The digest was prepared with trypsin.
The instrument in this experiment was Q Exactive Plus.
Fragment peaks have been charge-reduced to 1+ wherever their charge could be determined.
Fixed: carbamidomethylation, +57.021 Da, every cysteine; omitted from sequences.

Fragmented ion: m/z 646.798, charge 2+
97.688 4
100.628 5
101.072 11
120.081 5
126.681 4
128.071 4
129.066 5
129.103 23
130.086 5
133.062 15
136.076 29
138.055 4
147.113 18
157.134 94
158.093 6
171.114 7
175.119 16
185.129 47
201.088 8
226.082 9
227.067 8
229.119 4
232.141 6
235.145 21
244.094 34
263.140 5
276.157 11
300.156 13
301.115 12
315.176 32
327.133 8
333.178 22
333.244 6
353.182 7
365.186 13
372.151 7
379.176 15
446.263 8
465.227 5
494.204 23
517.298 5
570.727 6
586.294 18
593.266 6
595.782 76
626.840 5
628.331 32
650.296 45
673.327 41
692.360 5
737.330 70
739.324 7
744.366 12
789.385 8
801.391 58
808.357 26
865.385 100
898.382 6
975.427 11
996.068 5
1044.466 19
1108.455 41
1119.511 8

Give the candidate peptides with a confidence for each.
AIDQGASGVDM[Oxidation]GR (confident)

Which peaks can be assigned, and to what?
175.119 (y1); 232.141 (y2); 379.176 (y3); 494.204 (y4); 593.266 (y5); 650.296 (y6); 737.330 (y7); 808.357 (y8); 865.385 (y9); 185.129 (b2); 300.156 (b3); 158.093 (y1-NH3); 315.176 (y3-CH4SO); 586.294 (y6-CH4SO); 673.327 (y7-CH4SO); 744.366 (y8-CH4SO); 801.391 (y9-CH4SO); 975.427 (y10-H2O); 1044.466 (y11-CH4SO); 157.134 (a2); 129.066 (GA internal); 229.119 (ID internal); 244.094 (DQ internal); 301.115 (DQG internal); 372.151 (DQGA internal); 101.072 (immonium Q)

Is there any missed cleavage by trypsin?
Zero missed sites.

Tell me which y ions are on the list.
y1, y2, y3, y4, y5, y6, y7, y8 and y9.

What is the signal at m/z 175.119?
The peak at m/z 175.119 comes from y1, that is, the last residue (R), charge 1+.